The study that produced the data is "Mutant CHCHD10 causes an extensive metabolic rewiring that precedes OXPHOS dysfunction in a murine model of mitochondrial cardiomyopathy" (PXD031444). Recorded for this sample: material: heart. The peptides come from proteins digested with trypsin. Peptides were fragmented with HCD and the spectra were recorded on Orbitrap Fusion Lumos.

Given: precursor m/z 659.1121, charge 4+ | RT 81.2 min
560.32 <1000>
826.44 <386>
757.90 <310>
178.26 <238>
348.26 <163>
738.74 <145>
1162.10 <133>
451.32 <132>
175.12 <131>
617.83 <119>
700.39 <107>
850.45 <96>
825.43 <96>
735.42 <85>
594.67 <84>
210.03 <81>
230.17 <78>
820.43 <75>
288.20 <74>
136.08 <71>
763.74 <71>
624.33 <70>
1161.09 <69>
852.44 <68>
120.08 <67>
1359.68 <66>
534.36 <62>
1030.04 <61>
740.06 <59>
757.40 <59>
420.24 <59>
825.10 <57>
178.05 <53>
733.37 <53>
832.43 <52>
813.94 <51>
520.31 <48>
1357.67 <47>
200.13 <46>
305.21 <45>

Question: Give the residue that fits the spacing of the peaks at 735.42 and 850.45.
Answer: Subtraction gives 115.03, which matches the residue mass of aspartate (D) (115.03).

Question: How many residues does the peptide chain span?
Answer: 18 residues.

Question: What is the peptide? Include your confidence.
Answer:
1. [TMTpro]-DGFIDK[TMTpro]N[Deamidated]DLRDTFAALGR, probability 98%

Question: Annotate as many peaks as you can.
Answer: {"120.08": "Imm-F", "175.12": "y1", "305.21": "tag ion", "420.24": "b1", "560.32": "y10 2+", "594.67": "y13 3+", "617.83": "y11 2+", "624.33": "b3", "700.39": "b7 2+", "735.42": "y7", "738.74": "y17 3+", "740.06": "b14 3+", "757.90": "b8 2+", "763.74": "b15 3+", "832.43": "y8-H2O", "850.45": "y8", "852.44": "b5"}

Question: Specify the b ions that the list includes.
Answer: b1, b3, b5, b7, b8, b14 and b15.

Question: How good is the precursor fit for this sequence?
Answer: The error is +3.3 ppm relative to the theoretical m/z of 659.1099.

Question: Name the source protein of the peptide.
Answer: Myosin regulatory light chain 2, ventricular/cardiac muscle isoform (Myl2, P51667), residues 41 to 58.

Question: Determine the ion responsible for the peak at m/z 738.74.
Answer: Identity of m/z 738.74: y17 3+ - the last 17 residues (GFIDKNDLRDTFAALGR), charge 3+.